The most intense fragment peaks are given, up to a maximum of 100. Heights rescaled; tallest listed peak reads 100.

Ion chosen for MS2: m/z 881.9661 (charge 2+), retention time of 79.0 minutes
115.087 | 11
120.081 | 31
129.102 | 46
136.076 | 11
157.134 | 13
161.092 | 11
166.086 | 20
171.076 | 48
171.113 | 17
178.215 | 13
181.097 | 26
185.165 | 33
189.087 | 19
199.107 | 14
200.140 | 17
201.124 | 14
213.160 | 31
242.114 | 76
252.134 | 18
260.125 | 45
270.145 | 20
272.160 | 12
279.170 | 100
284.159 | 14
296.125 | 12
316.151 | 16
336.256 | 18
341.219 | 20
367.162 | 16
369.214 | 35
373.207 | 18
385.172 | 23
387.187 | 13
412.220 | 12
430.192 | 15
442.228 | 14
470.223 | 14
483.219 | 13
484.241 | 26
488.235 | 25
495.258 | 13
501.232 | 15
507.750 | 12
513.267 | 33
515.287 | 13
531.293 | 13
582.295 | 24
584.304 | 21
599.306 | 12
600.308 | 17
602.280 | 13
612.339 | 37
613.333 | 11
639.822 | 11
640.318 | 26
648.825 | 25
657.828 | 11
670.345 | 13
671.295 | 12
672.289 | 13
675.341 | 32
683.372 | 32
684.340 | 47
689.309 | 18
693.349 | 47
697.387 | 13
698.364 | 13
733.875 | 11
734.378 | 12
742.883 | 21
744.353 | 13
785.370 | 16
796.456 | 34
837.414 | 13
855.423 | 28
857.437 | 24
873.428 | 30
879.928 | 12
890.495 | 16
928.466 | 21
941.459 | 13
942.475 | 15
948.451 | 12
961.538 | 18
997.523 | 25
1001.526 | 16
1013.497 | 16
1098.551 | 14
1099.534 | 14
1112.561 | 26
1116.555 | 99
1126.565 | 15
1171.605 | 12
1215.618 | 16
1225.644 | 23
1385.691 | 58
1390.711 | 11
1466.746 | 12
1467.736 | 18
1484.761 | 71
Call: TSALDNSLAKDPTAVIF (99%)
Chemical formula: C78H127N19O27
Calculated monoisotopic mass: 1761.9149 Da
Error: +1.6 ppm
Intensity explained: 61%
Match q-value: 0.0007
From protein: 2-oxoisovalerate dehydrogenase subunit beta, mitochondrial (BCKDHB, P21953)
Protein positions: 78-94
Fragment assignments: 120.081 [F immonium] | 161.092 [a2] | 166.086 [y1] | 171.076 [b2-H2O] | 171.113 [AV internal] | 181.097 [PT-H2O internal] | 185.165 [VI-CO internal] | 189.087 [b2] | 199.107 [PT internal] | 200.140 [AK internal] | 201.124 [SL internal] | 213.160 [VI internal] | 242.114 [b3-H2O] | 252.134 [PTA-H2O internal] | 260.125 [b3] | 270.145 [PTA internal] | 272.160 [SAL internal] | 279.170 [y2] | 369.214 [PTAV internal] | 373.207 [b4] | 385.172 [DPTA internal] | 387.187 [SALD internal] | 412.220 [AKDP internal] | 430.192 [LDNS internal] | 442.228 [KDPT internal] | 470.223 [b5-H2O] | 488.235 [b5] | 602.280 [b6] | 648.825 [b13-H2O 2+] | 657.828 [b13 2+] | 671.295 [b7-H2O] | 672.289 [b7-NH3] | 684.340 [b14-H2O 2+] | 689.309 [b7] | 693.349 [b14 2+] | 733.875 [b15-H2O 2+] | 734.378 [b15-H2O 2+ isotope] | 742.883 [b15 2+] | 785.370 [b8-NH3] | 855.423 [b9-H2O] | 873.428 [b9] | 890.495 [y8] | 961.538 [y9] | 1001.526 [b10] | 1098.551 [b11-H2O] | 1099.534 [b11-NH3] | 1116.555 [b11] | 1385.691 [b14] | 1390.711 [y13] | 1466.746 [b15-H2O] | 1467.736 [b15-NH3] | 1484.761 [b15]

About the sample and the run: The sample comes from Homo sapiens. The sample: extract: HLA-I bound peptides (immunoprecipitation). Undigested sample; no protease applied. Note that the data were acquired on Orbitrap Fusion Lumos with HCD fragmentation.